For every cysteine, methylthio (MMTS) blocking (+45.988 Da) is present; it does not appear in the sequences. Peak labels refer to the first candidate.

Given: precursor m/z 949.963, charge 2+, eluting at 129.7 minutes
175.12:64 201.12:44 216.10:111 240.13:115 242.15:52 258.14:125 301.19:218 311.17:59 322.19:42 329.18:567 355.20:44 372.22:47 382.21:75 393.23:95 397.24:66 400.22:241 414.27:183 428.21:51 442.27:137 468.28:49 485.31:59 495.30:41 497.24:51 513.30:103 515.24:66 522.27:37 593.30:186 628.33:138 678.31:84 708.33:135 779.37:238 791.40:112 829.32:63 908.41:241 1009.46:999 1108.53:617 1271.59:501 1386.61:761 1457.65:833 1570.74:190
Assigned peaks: 175.12 is y1; 322.19 is y2; 393.23 is y3; 522.27 is y4; 593.30 is y5; 708.33 is y6; 779.37 is y7; 908.41 is y8; 1009.46 is y9; 1108.53 is y10; 1271.59 is y11; 1386.61 is y12; 1457.65 is y13; 1570.74 is y14; 201.12 is b2; 258.14 is b3; 329.18 is b4; 442.27 is b5; 513.30 is b6; 628.33 is b7; 791.40 is b8; 240.13 is b3-H2O; 311.17 is b4-H2O; 495.30 is b6-H2O; 301.19 is a4; 414.27 is a5; 485.31 is a6; 216.10 is int(SGA); 242.15 is int(GAL)
Sequences that fit:
* LSGALADYVTEADAEAFR, 0.99
PTMs: none | Order not shown by the fragments: L1-S2

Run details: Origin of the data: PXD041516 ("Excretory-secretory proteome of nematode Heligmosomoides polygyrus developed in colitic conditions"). Sample species: Heligmosomoides polygyrus bakeri. Conditions of this sample: material: excretory-secretory products; time: L4 stage (6 days post infection). Proteins were digested with trypsin. The spectra were recorded on LTQ Orbitrap Elite.